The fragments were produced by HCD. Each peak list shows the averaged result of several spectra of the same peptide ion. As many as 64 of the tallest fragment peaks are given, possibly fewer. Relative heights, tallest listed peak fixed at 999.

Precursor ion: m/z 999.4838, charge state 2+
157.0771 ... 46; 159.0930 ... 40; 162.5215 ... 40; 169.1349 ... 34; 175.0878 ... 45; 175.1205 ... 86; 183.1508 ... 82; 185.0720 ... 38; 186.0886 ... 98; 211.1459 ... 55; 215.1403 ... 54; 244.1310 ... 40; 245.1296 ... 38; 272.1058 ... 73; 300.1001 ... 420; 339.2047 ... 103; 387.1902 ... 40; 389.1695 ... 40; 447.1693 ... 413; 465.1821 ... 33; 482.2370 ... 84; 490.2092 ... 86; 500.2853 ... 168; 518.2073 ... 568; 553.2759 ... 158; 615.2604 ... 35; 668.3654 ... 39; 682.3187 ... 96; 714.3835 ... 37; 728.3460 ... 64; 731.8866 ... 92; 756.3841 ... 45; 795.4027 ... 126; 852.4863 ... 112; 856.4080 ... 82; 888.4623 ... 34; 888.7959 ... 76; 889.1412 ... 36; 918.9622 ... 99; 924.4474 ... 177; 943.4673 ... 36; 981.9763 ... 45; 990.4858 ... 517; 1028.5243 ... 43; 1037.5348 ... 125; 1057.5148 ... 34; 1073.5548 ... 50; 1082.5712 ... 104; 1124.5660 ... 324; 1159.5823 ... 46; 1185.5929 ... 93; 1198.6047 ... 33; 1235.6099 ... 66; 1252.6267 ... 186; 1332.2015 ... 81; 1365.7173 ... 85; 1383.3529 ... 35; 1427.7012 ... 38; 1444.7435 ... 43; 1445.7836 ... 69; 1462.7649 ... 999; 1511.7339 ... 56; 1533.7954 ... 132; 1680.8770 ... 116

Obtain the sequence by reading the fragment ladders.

Given a precursor m/z of 999.4838 and a charge of 2+, the neutral mass equals 1996.953 Da.

y series (read from the C-terminus; start 19.018, water plus a proton):
y1 175.1205: +156.1027 = R
y ion 482.2370: +307.1165 = an open gap
y ion 553.2759: +71.0389 = A
y ion 682.3187: +129.0428 = E
y ion 795.4027: +113.0840 = L/I
y ion 924.4474: +129.0447 = E
y ion 1037.5348: +113.0874 = L/I
y ion 1124.5660: +87.0312 = S
y ion 1252.6267: +128.0607 = Q
y ion 1365.7173: +113.0906 = L/I
y ion 1462.7649: +97.0476 = P
y ion 1533.7954: +71.0305 = A
y ion 1680.8770: +147.0816 = F
MH+ - last y ion: 317.08 = an open gap

What the steps support is [317.08]FAPLQSLELEA[307.1165]R; they leave the rest open. I and L are not distinguished.

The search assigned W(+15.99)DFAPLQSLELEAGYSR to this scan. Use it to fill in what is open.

317.08 = W(+15.99)D (calculated 317.101)
307.1165 = GYS (calculated 307.117)
The whole peptide comes to 1996.953 Da, against 1996.953 measured.

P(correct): 99%
Assignments:
175.1205 → y1
482.2370 → y4
553.2759 → y5
682.3187 → y6
795.4027 → y7
924.4474 → y8
1037.5348 → y9
1124.5660 → y10
1252.6267 → y11
1365.7173 → y12
1462.7649 → y13
731.8866 → y13^2
1533.7954 → y14
1680.8770 → y15
465.1821 → b3
245.1296 → y2-NH3
1235.6099 → y11-NH3
1444.7435 → y13-H2O
300.1001 → b2-H2O
447.1693 → b3-H2O
518.2073 → b4-H2O
615.2604 → b5-H2O
728.3460 → b6-H2O
856.4080 → b7-H2O
1057.5148 → b9-NH3
1427.7012 → b12-H2O
175.0878 → a1
990.4858 → p-H2O^2
183.1508 → internal-PL-CO
211.1459 → internal-PL
339.2047 → internal-PLQ
668.3654 → internal-PLQSLE
159.0930 → imm W